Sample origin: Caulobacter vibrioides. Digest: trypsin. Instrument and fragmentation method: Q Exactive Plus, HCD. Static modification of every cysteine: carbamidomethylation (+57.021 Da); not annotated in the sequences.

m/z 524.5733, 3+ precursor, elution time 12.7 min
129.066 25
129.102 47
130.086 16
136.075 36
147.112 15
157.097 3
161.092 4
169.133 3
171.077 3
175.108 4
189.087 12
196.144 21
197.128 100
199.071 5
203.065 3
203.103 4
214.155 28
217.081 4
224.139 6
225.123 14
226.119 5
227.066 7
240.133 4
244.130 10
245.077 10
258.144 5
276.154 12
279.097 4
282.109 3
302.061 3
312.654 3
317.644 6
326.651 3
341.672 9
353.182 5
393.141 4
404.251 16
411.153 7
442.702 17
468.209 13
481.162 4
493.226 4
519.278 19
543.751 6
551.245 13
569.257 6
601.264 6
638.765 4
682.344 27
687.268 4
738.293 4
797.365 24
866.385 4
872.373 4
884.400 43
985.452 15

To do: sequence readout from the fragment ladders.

The precursor's neutral mass is 1570.698 Da, given m/z 524.5733 and charge 3+.

Series: y; read from: C-terminus; start: water plus a proton (19.018):
y1 147.112: +128.094 = K
y2 276.154: +129.042 = E
y3 404.251: +128.097 = K
y4 519.278: +115.027 = D
y5 682.344: +163.066 = Y
y6 797.365: +115.021 = D
y7 884.400: +87.035 = S
y8 985.452: +101.052 = T
Going from the last y ion to the whole peptide (MH+): 586.25 = a gap that this step does not resolve

What the steps support is [586.25 Da]TSDYDKEK; they leave the rest open.

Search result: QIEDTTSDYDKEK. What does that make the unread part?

QIEDT weighs 586.260, for the gap of 586.25.
Calculated mass 1570.700 Da; observed 1570.698 Da.

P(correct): 0.99
Ions assigned: y1-H2O 129.102, y1-NH3 130.086, imm(Y) 136.075, y1 147.112, internal-TS-CO 161.092, internal-TS-H2O 171.077, internal-TT-CO 175.108, internal-TS 189.087, internal-DT-H2O 199.071, internal-SD 203.065, internal-TT 203.103, a2 214.155, internal-DT 217.081, b2-H2O 224.139, b2-NH3 225.123, internal-ED-H2O 227.066, internal-DK 244.130, internal-ED 245.077, y2-H2O 258.144, y2 276.154, internal-DY 279.097, y5++ 341.672, b3-H2O 353.182, y3 404.251, y7++ 442.702, b4-H2O 468.209, y8++ 493.226, y4 519.278, y9++ 543.751, b5-H2O 569.257, y10++ 601.264, y5 682.344, y6 797.365, y7-H2O 866.385, b8-H2O 872.373, y7 884.400, y8 985.452